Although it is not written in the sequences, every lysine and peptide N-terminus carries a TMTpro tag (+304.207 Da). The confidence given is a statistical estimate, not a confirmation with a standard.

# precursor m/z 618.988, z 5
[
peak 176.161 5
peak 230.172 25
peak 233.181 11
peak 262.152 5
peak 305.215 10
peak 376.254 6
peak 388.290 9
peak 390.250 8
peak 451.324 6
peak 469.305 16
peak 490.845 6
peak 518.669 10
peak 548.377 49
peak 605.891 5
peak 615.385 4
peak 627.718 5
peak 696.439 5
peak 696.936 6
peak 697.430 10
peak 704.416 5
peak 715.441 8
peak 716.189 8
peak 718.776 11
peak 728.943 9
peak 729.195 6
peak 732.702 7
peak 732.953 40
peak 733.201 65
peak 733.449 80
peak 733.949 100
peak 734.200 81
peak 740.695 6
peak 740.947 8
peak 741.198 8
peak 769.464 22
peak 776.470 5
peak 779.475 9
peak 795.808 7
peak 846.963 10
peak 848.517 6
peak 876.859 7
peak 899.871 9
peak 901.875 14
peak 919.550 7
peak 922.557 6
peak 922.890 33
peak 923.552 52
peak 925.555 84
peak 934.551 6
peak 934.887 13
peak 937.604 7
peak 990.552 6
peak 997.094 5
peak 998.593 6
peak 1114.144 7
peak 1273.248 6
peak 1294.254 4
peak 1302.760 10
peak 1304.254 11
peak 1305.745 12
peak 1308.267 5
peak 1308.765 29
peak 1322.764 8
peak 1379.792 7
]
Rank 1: AKEPSKPTETEKPK (confidence 0.99)
Backbone bonds with an ion: 7 of 13
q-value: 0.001
Source protein: Neurofilament heavy polypeptide (Nefh, P19246)
Protein's organism: Mus musculus
Measured neutral mass: 3089.904 Da
Ions assigned:
intact tag 305.215
b1+ 376.254
y1+ 451.324
b3++ 469.305
y3++ 490.845
b6+++ 518.669
y2+ 548.377
y5++ 605.891
precursor-H2O^5 615.385
b9+++ 627.718
b11+++ 704.416
y11+++ 718.776
y8++ 769.464
b12+++ 848.517
b3+ 937.604

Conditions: Sample from Mus musculus. Conditions of this sample: material: whole brain. The proteins had been digested by trypsin. Acquired on Q Exactive HF-X with HCD.